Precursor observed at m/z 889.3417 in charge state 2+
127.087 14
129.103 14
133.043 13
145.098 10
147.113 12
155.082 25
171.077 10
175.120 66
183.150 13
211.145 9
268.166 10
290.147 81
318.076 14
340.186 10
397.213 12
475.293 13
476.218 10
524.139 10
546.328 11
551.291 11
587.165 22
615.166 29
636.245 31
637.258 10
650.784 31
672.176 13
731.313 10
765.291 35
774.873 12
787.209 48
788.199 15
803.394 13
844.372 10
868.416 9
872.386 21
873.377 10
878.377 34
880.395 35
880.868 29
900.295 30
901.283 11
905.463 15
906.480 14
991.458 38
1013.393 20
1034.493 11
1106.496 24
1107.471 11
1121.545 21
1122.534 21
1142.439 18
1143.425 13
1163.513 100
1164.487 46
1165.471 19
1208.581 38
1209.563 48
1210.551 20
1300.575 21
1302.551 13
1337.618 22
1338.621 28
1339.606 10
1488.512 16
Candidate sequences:
1. [Formyl]-EC[Carbamidomethyl]C[Carbamidomethyl]HGDLLEC[Carbamidomethyl]ADDR (good)
Modified residues: formylation on the N-terminus, carbamidomethylation on C2, carbamidomethylation on C3 and carbamidomethylation on C10; Formula: C67H104N22O29S3; Calculated monoisotopic mass: 1776.6502 Da; Intensity explained: 48%; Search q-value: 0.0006; Neutral mass: 1776.669 Da
Fragment ions: [(1163.513, "y10"), (290.147, "y2"), (175.120, "y1"), (787.209, "b6"), (991.458, "y8"), (765.291, "y6"), (878.377, "y7"), (636.245, "y5"), (650.784, "y11++"), (900.295, "b7"), (615.166, "b4"), (1106.496, "y9"), (1300.575, "y11"), (1013.393, "b8"), (1142.439, "b9"), (1488.512, "b12"), (318.076, "b2"), (672.176, "b5"), (133.043, "imm C(cam)"), (476.218, "y4")]

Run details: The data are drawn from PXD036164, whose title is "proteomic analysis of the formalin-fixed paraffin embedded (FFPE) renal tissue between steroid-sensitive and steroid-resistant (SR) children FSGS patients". Origin (species): Homo sapiens. Sample conditions: material: kidney biopsy, formalin-fixed paraffin-embedded; clinical group: focal segmental glomerulosclerosis (children). Proteins were digested with trypsin. Fragmentation was carried out by HCD, with Q Exactive HF as the instrument.